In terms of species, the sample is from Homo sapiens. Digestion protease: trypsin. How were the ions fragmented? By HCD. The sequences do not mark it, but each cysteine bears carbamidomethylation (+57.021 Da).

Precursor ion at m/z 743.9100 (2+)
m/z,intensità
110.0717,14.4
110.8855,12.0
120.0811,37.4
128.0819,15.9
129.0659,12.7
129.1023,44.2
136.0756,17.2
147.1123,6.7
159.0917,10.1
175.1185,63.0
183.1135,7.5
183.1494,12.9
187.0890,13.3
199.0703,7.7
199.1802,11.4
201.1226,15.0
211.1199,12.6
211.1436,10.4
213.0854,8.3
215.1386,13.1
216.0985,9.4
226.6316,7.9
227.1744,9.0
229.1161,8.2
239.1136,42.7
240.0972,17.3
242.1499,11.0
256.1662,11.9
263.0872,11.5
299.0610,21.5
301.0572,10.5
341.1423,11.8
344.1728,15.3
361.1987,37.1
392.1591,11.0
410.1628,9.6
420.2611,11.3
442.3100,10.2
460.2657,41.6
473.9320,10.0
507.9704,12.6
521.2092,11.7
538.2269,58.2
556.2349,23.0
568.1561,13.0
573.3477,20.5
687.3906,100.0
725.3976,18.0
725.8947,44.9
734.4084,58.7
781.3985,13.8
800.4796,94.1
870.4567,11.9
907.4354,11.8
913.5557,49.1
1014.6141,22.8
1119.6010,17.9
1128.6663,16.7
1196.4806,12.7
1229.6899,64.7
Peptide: QQTNTLLNLVWR picked at isotope +1 - very likely
Modified residues: none; Elemental formula: C66H108N20O19; Monoisotopic mass: 1484.8100 Da; Cleavages seen: 10 of 11; From protein: Ubiquitin-protein ligase E3C (UBE3C, Q15386); Location: 403-414; Species: Homo sapiens; Stretches of unproven order: none
What each peak is:
175.12: y_1
361.20: y_2
460.27: y_3
573.35: y_4
687.39: y_5
800.48: y_6
913.56: y_7
1014.61: y_8
1128.67: y_9
1229.69: y_10
344.17: y_2-NH3
239.11: b_2-H2O
240.10: b_2-NH3
341.14: b_3-NH3
556.23: b_5-NH3
734.41: precursor-H2O++
199.18: int LL-CO
215.14: int TL
216.10: int TN
227.17: int LL
159.09: immonium W